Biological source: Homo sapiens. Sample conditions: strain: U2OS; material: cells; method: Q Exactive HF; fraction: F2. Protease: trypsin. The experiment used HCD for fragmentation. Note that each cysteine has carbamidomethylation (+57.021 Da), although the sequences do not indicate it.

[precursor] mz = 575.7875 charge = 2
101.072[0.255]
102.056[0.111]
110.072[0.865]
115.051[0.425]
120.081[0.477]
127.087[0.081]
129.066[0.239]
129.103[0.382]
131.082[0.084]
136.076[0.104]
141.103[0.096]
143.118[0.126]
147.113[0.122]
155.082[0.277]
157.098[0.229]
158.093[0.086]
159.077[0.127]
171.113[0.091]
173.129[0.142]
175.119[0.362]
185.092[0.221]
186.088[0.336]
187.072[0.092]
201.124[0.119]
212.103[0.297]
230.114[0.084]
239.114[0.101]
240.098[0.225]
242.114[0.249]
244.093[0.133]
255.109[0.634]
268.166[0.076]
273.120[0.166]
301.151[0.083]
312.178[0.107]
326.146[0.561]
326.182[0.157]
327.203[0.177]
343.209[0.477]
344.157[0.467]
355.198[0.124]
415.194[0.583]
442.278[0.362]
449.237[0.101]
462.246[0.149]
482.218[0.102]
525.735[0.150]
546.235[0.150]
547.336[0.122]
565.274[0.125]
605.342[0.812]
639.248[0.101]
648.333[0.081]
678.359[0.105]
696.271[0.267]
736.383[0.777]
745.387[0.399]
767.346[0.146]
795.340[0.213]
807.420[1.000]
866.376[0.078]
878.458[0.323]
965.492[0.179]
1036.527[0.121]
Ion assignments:
115.05 → b1
131.08 → int AS-CO
136.08 → imm. Y
158.09 → a2
159.08 → int AS
175.12 → y1
186.09 → b2
212.10 → int ASA-H2O
230.11 → int ASA
255.11 → b3-H2O
268.17 → int VPA
273.12 → b3
301.15 → int ASAA
326.15 → b4-H2O
326.18 → y3-NH3
343.21 → y3
344.16 → b4
415.19 → b5
442.28 → y4
546.24 → b6
605.34 → y5
736.38 → y6
807.42 → y7
878.46 → y8
965.49 → y9
1036.53 → y10
Putative IDs:
1. (+43.01)-AASAAMYVPAR - 99%
Mods: carbamylation on the N-terminus | Molecular formula: C49H79N15O15S | Monoisotopic mass: 1149.5601 Da | Precursor mass error: +0.3 ppm | Intensity explained: 55% | From protein: SH3 and multiple ankyrin repeat domains protein 1 (SHANK1, Q9Y566) | Species: Homo sapiens | Precursor neutral mass: 1149.560 Da | Stretches of unproven order: P9-A10